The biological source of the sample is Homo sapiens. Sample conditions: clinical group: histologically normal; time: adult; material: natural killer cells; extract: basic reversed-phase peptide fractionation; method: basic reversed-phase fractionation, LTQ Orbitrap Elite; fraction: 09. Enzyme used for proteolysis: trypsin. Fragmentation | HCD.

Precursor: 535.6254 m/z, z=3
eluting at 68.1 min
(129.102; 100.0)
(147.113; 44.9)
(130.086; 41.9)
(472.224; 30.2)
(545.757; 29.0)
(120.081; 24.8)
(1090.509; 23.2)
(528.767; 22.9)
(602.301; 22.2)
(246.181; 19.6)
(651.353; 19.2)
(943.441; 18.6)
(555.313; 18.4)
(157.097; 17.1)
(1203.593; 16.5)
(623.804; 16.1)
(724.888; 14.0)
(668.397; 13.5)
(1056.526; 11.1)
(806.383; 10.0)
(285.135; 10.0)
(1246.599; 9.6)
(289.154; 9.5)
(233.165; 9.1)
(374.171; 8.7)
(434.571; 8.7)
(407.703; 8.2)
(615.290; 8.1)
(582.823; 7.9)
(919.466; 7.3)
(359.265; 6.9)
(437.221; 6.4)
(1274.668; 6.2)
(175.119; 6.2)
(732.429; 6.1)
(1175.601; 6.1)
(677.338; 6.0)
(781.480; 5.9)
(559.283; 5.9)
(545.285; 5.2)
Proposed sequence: [Carbamyl]-IFHERFPFELVK (fair); [Carbamyl]-IFHERFPFEIVK (speculative)
The sequence fits with Ile and with Leu.
Peak identities, taking the likeliest candidate: 120.081 is immonium F, 129.102 is a1, 130.086 is y1-NH3, 147.113 is y1, 157.097 is b1, 246.181 is y2, 285.135 is int FH, 359.265 is y3, 374.171 is int PFE, 434.571 is y10+++, 437.221 is b6++, 559.283 is b8++, 582.823 is y9++, 615.290 is b9-NH3++, 623.804 is b9++, 651.353 is y10++, 724.888 is y11++, 732.429 is y6, 1246.599 is b9